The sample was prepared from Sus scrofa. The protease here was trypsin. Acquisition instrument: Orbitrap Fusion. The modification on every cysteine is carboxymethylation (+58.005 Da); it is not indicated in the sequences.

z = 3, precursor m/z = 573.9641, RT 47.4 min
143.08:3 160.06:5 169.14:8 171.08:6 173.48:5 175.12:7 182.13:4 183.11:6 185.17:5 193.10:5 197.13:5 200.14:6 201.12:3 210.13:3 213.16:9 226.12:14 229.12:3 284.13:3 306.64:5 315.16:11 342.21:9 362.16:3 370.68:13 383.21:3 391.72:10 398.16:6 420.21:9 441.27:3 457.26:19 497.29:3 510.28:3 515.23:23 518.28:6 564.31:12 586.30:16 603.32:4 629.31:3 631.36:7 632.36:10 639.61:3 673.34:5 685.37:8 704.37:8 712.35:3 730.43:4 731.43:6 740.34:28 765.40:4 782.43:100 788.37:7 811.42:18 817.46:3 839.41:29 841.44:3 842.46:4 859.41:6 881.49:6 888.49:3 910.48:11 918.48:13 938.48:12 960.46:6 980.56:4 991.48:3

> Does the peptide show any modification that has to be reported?
No modifications to list.

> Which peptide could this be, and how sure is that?
  DRDQPQVVPVEGPQR | almost certain, 99%

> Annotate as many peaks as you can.
y1 175.12
y4 457.26
y5 586.30
y6 685.37
y7 782.43
y7^2+ 391.72
y8 881.49
y9 980.56
b4 515.23
b5^2+ 306.64
b6 740.34
b6^2+ 370.68
b7 839.41
b7^2+ 420.21
b8 938.48
b9^2+ 518.28
y3-NH3 383.21
y7-NH3 765.40
b6-NH3^2+ 362.16
a6 712.35
a7 811.42
internal-VP-CO 169.14
internal-VP 197.13
internal-VE-CO 201.12
internal-QP 226.12
internal-VE 229.12
Likely also present: TSTADYSTFR/2 at m/z 574.76, with y4 510.28, y5 673.34, y6 788.37, y7 859.41, y8 960.46